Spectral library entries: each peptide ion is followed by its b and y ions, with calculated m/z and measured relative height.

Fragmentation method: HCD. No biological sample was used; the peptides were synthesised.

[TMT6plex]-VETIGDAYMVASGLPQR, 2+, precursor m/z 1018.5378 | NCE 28
175.119[120] y1 | 329.239[490] b1 | 400.230[250] y3 | 458.281[490] b2 | 559.329[290] b3 | 570.336[100] y5 |
657.368[130] y6 | 672.413[420] b4 | 728.405[150] y7 | 729.434[130] b5 | 827.473[100] y8 | 844.461[1000] b6 |
915.498[150] b7 | 958.514[130] y9 | 1078.562[160] b8 | 1121.577[130] y10 | 1192.614[740] y11 | 1209.602[100] b9 |
1307.641[120] y12 | 1308.671[160] b10 | 1364.663[500] y13 | 1379.708[80] b11 | 1477.747[180] y14 | 1578.794[180] y15 |
1636.845[160] b14 | 1707.837[190] y16

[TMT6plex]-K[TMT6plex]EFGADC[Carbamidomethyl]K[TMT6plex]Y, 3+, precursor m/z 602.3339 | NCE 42
182.081[140] y1 | 294.218[270] b1++ | 358.739[850] b2++ | 432.273[150] b3++ | 460.784[290] b4++ | 496.302[140] b5++ |
539.339[270] y2 | 553.816[1000] b6++ | 587.428[260] b1 | 633.831[90] b7++ | 699.370[700] y3 | 716.471[160] b2 |
814.397[220] y4 | 863.539[50] b3 | 885.434[100] y5 | 920.561[90] b4 | 942.455[180] y6 | 991.598[60] b5 |
1089.524[130] y7 | 1106.625[220] b6 | 1218.566[90] y8 | 1266.655[30] b7

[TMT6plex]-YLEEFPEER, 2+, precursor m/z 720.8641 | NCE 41
175.119[1000] y1 | 304.162[800] y2 | 393.234[660] b1 | 433.204[30] y3 | 506.318[350] b2 | 530.257[300] y4 |
635.360[690] b3 | 677.325[400] y5 | 764.403[900] b4 | 806.368[170] y6 | 911.471[240] b5 | 935.411[90] y7 |
1008.524[20] b6 | 1048.495[160] y8 | 1137.567[20] b7

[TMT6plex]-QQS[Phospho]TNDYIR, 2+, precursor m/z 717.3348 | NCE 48
175.119[1000] y1 | 288.203[120] y2 | 358.229[520] b1 | 451.266[520] y3 | 486.287[180] b2 | 566.293[30] y4 |
680.336[40] y5

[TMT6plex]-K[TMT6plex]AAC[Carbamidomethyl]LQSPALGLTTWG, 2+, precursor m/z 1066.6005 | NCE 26
262.119[273] y2 | 363.166[91] y3 | 693.402[364] b9++ | 747.404[182] y7 | 749.944[818] b10++ | 778.455[1000] b11++ |
834.997[1000] b12++ | 885.521[818] b13++ | 915.493[364] y9 | 936.045[636] b14++ | 1029.084[273] b15++ | 1130.676[273] b6 |
1217.708[364] b7 | 1385.797[182] b9

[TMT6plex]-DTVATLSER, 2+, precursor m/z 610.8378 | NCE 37
175.119[950] y1 | 304.162[70] y2 | 345.197[500] b1 | 391.194[90] y3 | 446.245[400] b2 | 504.278[110] y4 |
545.313[590] b3 | 605.325[130] y5 | 616.350[990] b4 | 676.362[320] y6 | 717.398[1000] b5 | 775.431[230] y7 |
830.482[280] b6 | 876.479[990] y8 | 917.514[240] b7 | 1046.557[210] b8

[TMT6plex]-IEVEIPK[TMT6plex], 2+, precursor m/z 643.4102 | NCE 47
343.254[380] b1 | 376.276[200] y1 | 472.297[640] b2 | 473.328[1000] y2 | 571.365[280] b3 | 586.413[60] y3 |
700.408[640] b4 | 715.455[30] y4 | 813.492[70] b5 | 943.566[10] y6

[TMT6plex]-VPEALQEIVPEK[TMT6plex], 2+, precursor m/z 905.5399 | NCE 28
329.239[950] b1 | 376.276[150] y1 | 505.318[10] y2 | 555.334[100] b3 | 602.371[1000] y3 | 626.371[70] b4 |
701.440[220] y4 | 739.455[90] b5 | 741.424[280] y11++ | 814.524[110] y5 | 867.514[70] b6 | 943.566[90] y6 |
996.556[90] b7 | 1071.625[60] y7 | 1109.640[110] b8 | 1184.709[40] y8 | 1208.709[210] b9 | 1255.746[30] y9 |
1481.841[190] y11

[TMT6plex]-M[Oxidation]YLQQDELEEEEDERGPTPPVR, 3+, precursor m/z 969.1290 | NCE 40
175.119[1000] y1 | 274.187[30] y2 | 371.240[110] y3 | 377.206[170] b1 | 440.262[300] y8++ | 468.293[810] y4 |
504.783[960] y9++ | 540.269[170] b2 | 562.296[110] y10++ | 569.341[30] y5 | 626.818[140] y11++ | 653.353[120] b3 |
666.393[240] y6 | 691.339[170] y12++ | 723.415[720] y7 | 755.860[200] y13++ | 781.412[110] b4 | 820.382[30] y14++ |
876.924[100] y15++ | 879.516[50] y8 | 909.470[40] b5 | 941.445[270] y16++ | 998.958[70] y17++ | 1008.559[160] y9 |
1024.497[60] b6 | 1153.540[50] b7 | 1183.559[50] y20++ | 1265.091[60] y21++

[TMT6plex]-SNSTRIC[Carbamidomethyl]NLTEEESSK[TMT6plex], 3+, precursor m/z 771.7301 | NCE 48
317.202[419] b1 | 376.276[1000] y1 | 388.217[284] b5++ | 431.245[459] b2 | 444.759[68] b6++ | 463.308[541] y2 |
518.277[581] b3 | 524.774[95] b7++ | 550.340[662] y3 | 581.795[230] b8++ | 619.325[446] b4 | 638.337[122] b9++ |
679.382[324] y4 | 688.861[108] b10++ | 753.383[95] b11++ | 775.426[81] b5 | 808.425[189] y5 | 817.904[149] b12++ |
937.468[122] y6 | 1038.515[122] y7 | 1162.584[81] b8

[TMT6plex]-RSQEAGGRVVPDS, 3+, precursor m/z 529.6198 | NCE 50
106.050[241] y1 | 193.639[448] b1++ | 221.077[207] y2 | 237.155[207] b2++ | 301.185[138] b3++ | 318.130[1000] y3 |
365.706[517] b4++ | 386.271[138] b1 | 401.224[241] b5++ | 429.735[586] b6++ | 458.246[1000] b7++ | 473.303[1000] b2 |
536.296[276] b8++ | 585.831[103] b9++ | 601.362[103] b3 | 730.405[172] b4 | 786.410[207] y8 | 857.448[207] y9 |
858.463[207] b6 | 915.485[345] b7

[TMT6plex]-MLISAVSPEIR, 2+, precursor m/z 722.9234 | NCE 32
175.119[400] y1 | 288.203[1000] y2 | 361.211[590] b1 | 474.295[570] b2 | 514.298[110] y4 | 587.379[410] b3 |
601.330[120] y5 | 674.411[200] b4 | 700.399[110] y6 | 745.448[300] b5 | 771.436[130] y7 | 844.516[350] b6 |
858.468[470] y8 | 931.548[330] b7 | 971.552[320] y9 | 1084.636[330] y10 | 1157.644[280] b9 | 1270.728[50] b10

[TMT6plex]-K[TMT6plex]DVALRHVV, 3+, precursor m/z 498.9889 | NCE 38
118.086[20] y1 | 217.155[70] y2 | 294.218[80] b1++ | 351.731[1000] b2++ | 354.214[150] y3 | 401.265[140] b3++ |
436.784[210] b4++ | 510.315[40] y4 | 571.377[270] b6++ | 623.399[50] y5 | 639.906[40] b7++ | 694.436[150] y6 |
702.455[40] b2 | 793.504[260] y7 | 908.531[90] y8 | 985.645[30] b5